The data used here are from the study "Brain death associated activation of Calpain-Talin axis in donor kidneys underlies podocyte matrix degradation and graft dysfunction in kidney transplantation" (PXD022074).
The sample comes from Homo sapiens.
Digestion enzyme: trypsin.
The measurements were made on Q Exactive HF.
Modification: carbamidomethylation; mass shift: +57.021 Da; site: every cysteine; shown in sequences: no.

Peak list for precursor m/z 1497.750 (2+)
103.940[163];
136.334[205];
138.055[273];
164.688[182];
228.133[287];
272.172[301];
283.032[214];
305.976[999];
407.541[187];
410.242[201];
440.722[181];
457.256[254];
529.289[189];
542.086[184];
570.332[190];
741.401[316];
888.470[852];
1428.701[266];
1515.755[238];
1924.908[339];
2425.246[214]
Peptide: VQISLSQGSAVFDFSGTGPEVFGNLNAPR (0.90)
PTMs: none
Elemental formula: C133H204N36O43
Calculated monoisotopic mass: 2993.4883 Da
Explained intensity: 52%
Cleavages seen: 9 of 28
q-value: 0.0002
Source protein: 5-oxoprolinase (OPLAH, O14841)
Residues: 1000-1028
Protein's organism: Homo sapiens
Marked peaks: 272.172 y2+ | 457.256 y4+ | 570.332 y5+ | 741.401 y7+ | 888.470 y8+ | 1428.701 y14+ | 1515.755 y15+ | 1924.908 y18+ | 228.133 b2+ | 410.242 b4-H2O+